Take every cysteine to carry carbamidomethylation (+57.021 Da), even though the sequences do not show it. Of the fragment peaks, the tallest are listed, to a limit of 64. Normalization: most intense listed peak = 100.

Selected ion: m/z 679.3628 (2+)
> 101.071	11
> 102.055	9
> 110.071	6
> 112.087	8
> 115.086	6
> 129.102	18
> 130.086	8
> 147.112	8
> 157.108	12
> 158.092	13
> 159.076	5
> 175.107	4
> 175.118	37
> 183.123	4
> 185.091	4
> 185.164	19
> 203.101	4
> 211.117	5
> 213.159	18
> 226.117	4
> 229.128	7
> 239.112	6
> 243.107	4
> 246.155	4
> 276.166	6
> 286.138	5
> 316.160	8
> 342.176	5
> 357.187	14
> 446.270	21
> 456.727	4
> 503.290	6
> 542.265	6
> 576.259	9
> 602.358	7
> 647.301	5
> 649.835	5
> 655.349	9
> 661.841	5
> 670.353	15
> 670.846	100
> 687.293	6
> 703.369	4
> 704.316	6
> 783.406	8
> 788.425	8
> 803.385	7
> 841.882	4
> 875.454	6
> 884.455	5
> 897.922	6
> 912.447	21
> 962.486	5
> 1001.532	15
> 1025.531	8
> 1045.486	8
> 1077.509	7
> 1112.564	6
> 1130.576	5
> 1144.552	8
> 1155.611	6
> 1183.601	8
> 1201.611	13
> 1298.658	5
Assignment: RAEGQLQELSAR 99%
Elemental formula: C55H96N20O20; Mass error: +0.1 ppm; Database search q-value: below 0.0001; Source protein: Myosin-10-like (myh14, A0A671X9Y8); Residues: 1316-1327; Species: Sparus aurata; Residues whose order the peaks leave open: G4-Q5
Marked peaks:
ion	m/z
precursor-NH3++	670.846
y1	175.118
y4	446.270
b8	912.447
precursor-H2O++	670.353
y9	1001.532
b3	357.187
y11	1201.611
y1-NH3	158.092
y1-H2O	157.108
imm. Q	101.071
imm. E	102.055
b6	655.349
y3-NH3	316.160
b7	783.406
b9	1025.531
b11	1183.601
imm. R-NH3	112.087
y2-NH3	229.128
a11	1155.611
b5	542.265
b10	1112.564
a8	884.455
int. SA	159.076
b2-NH3	211.117
y10	1130.576
b8++	456.727
y2	246.155
y6	703.369
Apparently also in the isolation window: TTTASAGNQQDSSGEVQSLR (3+, m/z 679.65): b2 203.101, y4 503.290, y5 602.358, b8 704.316, y7 788.425, y8 875.454, y9 962.486, y10 1077.509

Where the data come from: The biological material was derived from Sparus aurata. Conditions of this sample: material: skin mucus; treatment: hypoxia. Peptides were generated by digestion with trypsin. The instrument was Q Exactive.